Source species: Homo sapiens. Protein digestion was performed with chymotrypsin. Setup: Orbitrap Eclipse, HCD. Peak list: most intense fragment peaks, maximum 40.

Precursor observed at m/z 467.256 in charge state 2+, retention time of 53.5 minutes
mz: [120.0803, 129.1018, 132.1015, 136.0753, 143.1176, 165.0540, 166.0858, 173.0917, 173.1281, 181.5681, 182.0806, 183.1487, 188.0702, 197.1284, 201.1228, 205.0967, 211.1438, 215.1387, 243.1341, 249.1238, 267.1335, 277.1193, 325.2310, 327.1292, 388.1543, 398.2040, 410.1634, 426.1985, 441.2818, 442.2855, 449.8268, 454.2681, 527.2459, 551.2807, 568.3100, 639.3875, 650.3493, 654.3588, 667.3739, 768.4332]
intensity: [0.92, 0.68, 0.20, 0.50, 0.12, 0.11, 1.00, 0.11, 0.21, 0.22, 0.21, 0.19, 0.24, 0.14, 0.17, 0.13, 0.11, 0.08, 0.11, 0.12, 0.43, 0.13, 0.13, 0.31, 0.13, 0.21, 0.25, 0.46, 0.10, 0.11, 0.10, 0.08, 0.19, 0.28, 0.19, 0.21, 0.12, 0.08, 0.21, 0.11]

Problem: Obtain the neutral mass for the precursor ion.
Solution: Taking the proton mass 1.00728 off the m/z and then multiplying by 2 gives 932.497 Da.

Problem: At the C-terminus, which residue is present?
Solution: F (phenylalanine).

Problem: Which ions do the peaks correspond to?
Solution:
ion	m/z
imm(F)	120.0803
y1	166.0858
y2-H2O	249.1238
y2	267.1335
internal-PDN	327.1292
internal-PDNV	426.1985
b4	454.2681
internal-PDNVT	527.2459
b5-NH3	551.2807
b5	568.3100
b6-NH3	650.3493
b6	667.3739
b7	768.4332

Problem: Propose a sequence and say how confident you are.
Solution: KLPDNVTF, 0.99